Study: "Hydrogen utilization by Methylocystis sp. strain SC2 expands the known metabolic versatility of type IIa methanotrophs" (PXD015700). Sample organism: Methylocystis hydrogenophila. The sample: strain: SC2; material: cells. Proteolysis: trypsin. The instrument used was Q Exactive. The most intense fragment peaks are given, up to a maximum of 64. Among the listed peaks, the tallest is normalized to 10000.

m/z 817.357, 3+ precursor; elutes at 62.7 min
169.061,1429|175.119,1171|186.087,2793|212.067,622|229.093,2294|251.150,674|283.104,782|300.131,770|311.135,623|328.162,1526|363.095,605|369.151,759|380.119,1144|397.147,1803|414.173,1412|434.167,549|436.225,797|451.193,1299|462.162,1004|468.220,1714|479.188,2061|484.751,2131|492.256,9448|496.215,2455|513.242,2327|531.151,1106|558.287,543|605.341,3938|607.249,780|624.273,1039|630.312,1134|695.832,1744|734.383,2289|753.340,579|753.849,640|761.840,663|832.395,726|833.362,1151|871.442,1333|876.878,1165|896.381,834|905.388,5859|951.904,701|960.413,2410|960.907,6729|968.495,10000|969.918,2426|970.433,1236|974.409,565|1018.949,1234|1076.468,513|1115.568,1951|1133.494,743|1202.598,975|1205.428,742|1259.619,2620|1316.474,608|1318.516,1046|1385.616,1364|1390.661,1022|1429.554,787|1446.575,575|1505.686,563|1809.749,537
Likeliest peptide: GQNNVQGSC(+57.02)DMGSFPHELPGYR
ID confidence: secure, 99%
Calculated monoisotopic mass: 2449.0539 Da
Backbone bonds with an ion: 18 of 21
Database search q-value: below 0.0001
Neutral mass: 2449.049 Da
Peak labels:
169.061,1429 <b2-NH3>|175.119,1171 <y1>|186.087,2793 <b2>|212.067,622 <none>|229.093,2294 <int NN>|251.150,674 <none>|283.104,782 <b3-NH3>|300.131,770 <b3>|311.135,623 <none>|328.162,1526 <int NNV>|363.095,605 <int SC(+57.02)D>|369.151,759 <none>|380.119,1144 <none>|397.147,1803 <b4-NH3>|414.173,1412 <b4>|434.167,549 <none>|436.225,797 <y7++>|451.193,1299 <none>|462.162,1004 <none>|468.220,1714 <none>|479.188,2061 <none>|484.751,2131 <y8++>|492.256,9448 <y4>|496.215,2455 <b5-NH3>|513.242,2327 <b5>|531.151,1106 <none>|558.287,543 <y9++>|605.341,3938 <y5>|607.249,780 <none>|624.273,1039 <b6-NH3>|630.312,1134 <y11++>|695.832,1744 <y12++>|734.383,2289 <y6>|753.340,579 <y13++>|753.849,640 <none>|761.840,663 <none>|832.395,726 <none>|833.362,1151 <y14++>|871.442,1333 <y7>|876.878,1165 <y15++>|896.381,834 <y16-H2O++>|905.388,5859 <y16++>|951.904,701 <none>|960.413,2410 <y17-H2O++>|960.907,6729 <y17-NH3++>|968.495,10000 <y8>|969.918,2426 <none>|970.433,1236 <none>|974.409,565 <none>|1018.949,1234 <y18++>|1076.468,513 <none>|1115.568,1951 <y9>|1133.494,743 <none>|1202.598,975 <y10>|1205.428,742 <none>|1259.619,2620 <y11>|1316.474,608 <none>|1318.516,1046 <none>|1385.616,1364 <none>|1390.661,1022 <y12>|1429.554,787 <none>|1446.575,575 <none>|1505.686,563 <y13>|1809.749,537 <none>